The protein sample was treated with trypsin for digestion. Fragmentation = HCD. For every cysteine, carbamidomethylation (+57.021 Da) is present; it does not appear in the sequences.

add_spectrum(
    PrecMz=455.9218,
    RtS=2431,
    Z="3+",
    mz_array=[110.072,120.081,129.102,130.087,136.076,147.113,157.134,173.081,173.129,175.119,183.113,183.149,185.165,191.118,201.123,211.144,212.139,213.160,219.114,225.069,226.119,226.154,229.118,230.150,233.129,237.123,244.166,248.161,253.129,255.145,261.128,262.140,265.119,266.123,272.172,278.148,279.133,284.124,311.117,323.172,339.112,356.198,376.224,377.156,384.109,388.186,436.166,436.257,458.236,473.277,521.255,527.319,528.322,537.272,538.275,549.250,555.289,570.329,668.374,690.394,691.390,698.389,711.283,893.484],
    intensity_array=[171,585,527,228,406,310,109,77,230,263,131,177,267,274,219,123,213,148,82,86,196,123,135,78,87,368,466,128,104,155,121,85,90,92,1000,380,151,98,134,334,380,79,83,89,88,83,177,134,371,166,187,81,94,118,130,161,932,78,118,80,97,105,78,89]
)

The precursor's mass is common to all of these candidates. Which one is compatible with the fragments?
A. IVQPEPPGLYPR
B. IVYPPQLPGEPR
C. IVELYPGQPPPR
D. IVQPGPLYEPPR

Selected: B, IVYPPQLPGEPR. Matched b and y fragment ions: 3 for A, 12 for B, 3 for C and 3 for D.

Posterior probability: 99%
Identified fragments: 272.17 -> y2; 555.29 -> y5; 136.08 -> imm. Y; 278.15 -> y5^2; 458.24 -> y4; 323.17 -> internal PPQ; 185.17 -> a2; 175.12 -> y1; 473.28 -> b4; 255.15 -> y2-NH3; 213.16 -> b2; 436.26 -> internal PPQL; 668.37 -> y6; 698.39 -> b6; 284.12 -> internal PGE; 893.48 -> y8; 376.22 -> b3; 570.33 -> b5